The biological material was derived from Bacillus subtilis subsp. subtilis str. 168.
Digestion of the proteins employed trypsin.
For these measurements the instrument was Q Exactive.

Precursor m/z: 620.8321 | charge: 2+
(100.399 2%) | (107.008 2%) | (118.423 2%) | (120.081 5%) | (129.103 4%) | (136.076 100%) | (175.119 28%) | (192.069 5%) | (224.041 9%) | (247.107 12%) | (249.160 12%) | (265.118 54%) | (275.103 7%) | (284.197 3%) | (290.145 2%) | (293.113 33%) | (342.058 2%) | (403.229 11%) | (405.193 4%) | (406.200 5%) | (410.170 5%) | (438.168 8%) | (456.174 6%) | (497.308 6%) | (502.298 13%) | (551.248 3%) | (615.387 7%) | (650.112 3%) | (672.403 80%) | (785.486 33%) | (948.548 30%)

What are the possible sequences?
EYYIGLVLDR
Confidence in the match: 99%
Close rivals: -

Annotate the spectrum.
136.076 = immonium Y, 175.119 = y1, 265.118 = a2, 275.103 = b2-18, 284.197 = IGL internal, 290.145 = y2, 293.113 = b2, 403.229 = y3, 438.168 = b3-18, 456.174 = b3, 502.298 = y4, 551.248 = b4-18, 615.387 = y5, 672.403 = y6, 785.486 = y7, 948.548 = y8

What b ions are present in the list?
b2 and b3.

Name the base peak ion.
What appears at m/z 136.076 is immonium Y, namely the immonium ion of tyrosine.

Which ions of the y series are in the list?
y1, y2, y3, y4, y5, y6, y7 and y8.